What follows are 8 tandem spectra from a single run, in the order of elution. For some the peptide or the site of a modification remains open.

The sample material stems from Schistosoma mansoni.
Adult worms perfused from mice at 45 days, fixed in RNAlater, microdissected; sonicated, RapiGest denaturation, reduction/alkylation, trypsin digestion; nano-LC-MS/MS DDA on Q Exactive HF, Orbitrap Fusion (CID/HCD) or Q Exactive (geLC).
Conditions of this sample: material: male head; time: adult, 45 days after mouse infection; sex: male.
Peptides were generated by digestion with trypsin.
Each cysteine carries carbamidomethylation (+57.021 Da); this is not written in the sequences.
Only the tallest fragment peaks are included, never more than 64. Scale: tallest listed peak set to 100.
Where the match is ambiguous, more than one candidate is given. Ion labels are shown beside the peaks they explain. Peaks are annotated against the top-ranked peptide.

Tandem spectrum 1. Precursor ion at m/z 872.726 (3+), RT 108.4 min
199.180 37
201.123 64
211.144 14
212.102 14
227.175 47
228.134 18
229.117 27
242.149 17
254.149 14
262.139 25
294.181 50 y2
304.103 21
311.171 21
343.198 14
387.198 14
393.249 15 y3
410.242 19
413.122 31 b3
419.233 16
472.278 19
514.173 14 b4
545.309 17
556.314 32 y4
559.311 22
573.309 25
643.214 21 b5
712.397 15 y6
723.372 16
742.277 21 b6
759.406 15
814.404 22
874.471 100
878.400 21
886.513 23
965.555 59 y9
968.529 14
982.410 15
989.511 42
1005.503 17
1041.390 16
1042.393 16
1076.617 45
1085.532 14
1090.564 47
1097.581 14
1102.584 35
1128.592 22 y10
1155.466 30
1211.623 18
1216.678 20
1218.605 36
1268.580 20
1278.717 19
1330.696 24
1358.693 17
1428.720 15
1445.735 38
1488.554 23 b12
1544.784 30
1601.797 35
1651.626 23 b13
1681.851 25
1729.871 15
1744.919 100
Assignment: DCHTEVYCGTHQYPGVGVYVFK [fairly confident]
Theoretical neutral mass: 2615.1573 Da
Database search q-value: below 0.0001
Order not fixed by the main ion series: D1-H3, Y7-Q12, P14-V16, G17-V18, F21-K22

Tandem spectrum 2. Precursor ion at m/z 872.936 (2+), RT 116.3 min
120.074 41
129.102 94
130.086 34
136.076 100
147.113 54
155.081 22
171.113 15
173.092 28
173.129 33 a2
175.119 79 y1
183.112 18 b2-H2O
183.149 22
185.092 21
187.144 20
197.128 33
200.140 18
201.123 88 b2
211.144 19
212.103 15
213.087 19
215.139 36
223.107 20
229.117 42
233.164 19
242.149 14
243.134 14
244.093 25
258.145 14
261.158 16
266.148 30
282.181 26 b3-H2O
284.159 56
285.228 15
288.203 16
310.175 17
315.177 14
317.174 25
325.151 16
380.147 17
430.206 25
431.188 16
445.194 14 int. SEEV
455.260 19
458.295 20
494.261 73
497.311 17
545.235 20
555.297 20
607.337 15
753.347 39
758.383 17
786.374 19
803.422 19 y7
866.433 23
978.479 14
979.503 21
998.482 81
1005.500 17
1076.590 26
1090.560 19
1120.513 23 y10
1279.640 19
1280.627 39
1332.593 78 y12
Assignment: ISVIPDDSDAISEEVR [fairly confident] / LTSYPGFQDQLPSYK picked at isotope +1 [doubtful]
Theoretical neutral mass: 1743.8527 Da
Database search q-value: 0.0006
Order not fixed by the main ion series: I1-S2, V3-I4, P5-D6, D7-D9, A10-V15

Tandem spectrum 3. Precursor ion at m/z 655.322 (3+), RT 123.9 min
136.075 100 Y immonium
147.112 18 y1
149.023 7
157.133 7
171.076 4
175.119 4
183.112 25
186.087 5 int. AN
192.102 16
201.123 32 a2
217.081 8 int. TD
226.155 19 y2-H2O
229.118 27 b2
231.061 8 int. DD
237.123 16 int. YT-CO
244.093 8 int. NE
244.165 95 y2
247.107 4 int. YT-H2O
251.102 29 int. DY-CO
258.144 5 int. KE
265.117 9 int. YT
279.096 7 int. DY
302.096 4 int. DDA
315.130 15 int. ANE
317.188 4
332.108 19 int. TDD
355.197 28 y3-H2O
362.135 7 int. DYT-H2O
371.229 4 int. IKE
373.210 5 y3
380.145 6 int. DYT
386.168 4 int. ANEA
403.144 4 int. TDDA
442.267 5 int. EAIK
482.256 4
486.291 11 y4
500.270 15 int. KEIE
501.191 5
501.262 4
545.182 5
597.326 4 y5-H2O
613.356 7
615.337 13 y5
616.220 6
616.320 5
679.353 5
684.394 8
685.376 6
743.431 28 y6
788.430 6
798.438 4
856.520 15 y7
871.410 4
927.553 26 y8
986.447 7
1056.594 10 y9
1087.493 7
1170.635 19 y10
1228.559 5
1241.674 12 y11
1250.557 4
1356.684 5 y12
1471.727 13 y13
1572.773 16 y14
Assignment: LDYTDDANEAIKEIEPK [confident]
Theoretical neutral mass: 1962.9422 Da
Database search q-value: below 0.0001
From protein: Putative heat shock protein 70 (Hsp70)-interacting protein (G4VJJ1)
Order not fixed by the main ion series: L1-D2

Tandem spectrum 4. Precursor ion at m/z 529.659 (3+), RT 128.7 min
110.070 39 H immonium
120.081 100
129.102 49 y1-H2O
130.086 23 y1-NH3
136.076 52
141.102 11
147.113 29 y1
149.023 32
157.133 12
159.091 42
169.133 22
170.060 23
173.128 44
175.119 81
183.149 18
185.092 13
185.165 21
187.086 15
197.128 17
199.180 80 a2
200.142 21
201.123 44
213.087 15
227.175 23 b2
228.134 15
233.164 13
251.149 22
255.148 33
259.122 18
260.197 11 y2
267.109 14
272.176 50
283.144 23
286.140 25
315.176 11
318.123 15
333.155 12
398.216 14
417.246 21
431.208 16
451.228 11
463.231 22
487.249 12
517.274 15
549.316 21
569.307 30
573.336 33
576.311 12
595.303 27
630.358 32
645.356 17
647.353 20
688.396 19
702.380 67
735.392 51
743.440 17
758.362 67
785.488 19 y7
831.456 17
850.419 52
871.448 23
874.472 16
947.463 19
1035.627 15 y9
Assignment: IIPVEHLAINLNLK [fairly confident]
Theoretical neutral mass: 1585.9556 Da
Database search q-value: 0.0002
From protein: DDRGK domain-containing protein 1 (G4VLV7)
Order not fixed by the main ion series: P3-E5, H6-L7, A8-N12

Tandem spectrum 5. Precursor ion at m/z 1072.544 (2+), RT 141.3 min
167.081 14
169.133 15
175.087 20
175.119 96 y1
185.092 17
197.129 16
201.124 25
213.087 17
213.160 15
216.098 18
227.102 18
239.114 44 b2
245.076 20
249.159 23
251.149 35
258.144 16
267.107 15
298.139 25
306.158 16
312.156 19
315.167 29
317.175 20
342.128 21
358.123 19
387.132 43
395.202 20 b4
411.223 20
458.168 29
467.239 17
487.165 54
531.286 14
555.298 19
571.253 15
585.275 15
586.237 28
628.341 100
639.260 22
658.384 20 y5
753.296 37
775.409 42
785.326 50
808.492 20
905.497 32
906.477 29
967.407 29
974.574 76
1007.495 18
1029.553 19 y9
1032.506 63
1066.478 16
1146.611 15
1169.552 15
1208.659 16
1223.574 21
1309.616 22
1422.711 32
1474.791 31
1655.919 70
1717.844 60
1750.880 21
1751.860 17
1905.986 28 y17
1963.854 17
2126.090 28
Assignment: HTGVFQCTALNSIGQIIER [fairly confident]
Theoretical neutral mass: 2143.0844 Da
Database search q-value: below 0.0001
Order not fixed by the main ion series: H1-T2, G3-V4, F5-L10, N11-G14, Q15-E18

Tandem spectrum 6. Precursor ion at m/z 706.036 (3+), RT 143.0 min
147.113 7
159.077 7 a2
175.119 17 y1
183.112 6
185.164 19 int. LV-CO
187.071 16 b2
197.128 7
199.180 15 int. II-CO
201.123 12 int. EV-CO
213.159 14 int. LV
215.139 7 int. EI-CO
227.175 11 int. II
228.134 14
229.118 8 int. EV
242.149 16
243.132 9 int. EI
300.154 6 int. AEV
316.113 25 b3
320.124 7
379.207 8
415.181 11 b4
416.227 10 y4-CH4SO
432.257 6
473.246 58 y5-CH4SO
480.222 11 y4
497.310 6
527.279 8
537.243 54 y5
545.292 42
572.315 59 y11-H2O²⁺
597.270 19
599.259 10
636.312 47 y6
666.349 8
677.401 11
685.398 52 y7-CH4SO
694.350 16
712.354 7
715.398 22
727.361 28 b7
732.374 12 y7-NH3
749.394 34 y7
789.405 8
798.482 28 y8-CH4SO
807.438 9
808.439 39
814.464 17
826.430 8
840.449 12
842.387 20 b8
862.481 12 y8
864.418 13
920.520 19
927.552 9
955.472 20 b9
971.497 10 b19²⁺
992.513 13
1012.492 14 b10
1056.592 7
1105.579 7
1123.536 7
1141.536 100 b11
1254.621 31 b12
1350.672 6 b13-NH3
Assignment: DAEVKPSDIGEIILVGGM(ox)TR [confident]
Theoretical neutral mass: 2115.0882 Da
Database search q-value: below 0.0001
From protein: Putative heat shock protein 70 (Hsp70) (A0A3Q0KK62)
Order not fixed by the main ion series: D1-A2, K5-S7, G17-T19

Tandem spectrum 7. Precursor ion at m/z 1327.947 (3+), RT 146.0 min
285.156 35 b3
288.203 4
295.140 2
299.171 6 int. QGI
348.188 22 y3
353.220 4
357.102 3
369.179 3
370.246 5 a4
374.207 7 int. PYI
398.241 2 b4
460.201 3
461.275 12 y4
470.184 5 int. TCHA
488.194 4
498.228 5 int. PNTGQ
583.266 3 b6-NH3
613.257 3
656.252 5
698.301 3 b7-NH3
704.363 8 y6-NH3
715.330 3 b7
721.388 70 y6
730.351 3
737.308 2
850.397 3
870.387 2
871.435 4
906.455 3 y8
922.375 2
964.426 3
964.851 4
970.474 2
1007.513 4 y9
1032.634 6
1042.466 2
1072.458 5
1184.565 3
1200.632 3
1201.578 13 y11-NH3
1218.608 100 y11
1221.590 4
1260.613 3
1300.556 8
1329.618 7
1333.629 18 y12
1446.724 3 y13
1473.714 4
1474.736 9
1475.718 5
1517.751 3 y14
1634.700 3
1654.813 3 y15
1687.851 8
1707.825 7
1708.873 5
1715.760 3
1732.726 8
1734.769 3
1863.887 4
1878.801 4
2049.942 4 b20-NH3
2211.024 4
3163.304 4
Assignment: VQGISDDGLFTTTEGSDTELTCHAIDPNTGQPYISNK [fairly confident]
Theoretical neutral mass: 3980.8222 Da
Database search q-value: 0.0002
Order not fixed by the main ion series: V1-G3, S5-D7, G8-C22, P27-N28, G30-Q31, P32-Y33, S35-K37

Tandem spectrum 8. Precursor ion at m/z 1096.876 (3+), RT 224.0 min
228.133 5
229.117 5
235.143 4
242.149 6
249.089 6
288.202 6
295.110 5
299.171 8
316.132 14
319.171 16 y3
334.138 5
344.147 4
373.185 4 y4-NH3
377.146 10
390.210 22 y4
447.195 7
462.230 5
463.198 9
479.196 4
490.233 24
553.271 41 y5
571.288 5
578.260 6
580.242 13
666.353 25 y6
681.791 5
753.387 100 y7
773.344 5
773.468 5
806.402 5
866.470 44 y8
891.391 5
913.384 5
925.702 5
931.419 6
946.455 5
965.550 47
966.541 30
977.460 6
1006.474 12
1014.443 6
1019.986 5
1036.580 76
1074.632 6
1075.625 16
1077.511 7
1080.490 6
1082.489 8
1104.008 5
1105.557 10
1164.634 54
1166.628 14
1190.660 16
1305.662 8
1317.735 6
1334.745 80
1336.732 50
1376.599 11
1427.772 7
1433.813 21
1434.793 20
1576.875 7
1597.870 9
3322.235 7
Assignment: M(ox)AEIM(ox)FEQFHAPAVYISIQAILSLYASGR [tentative]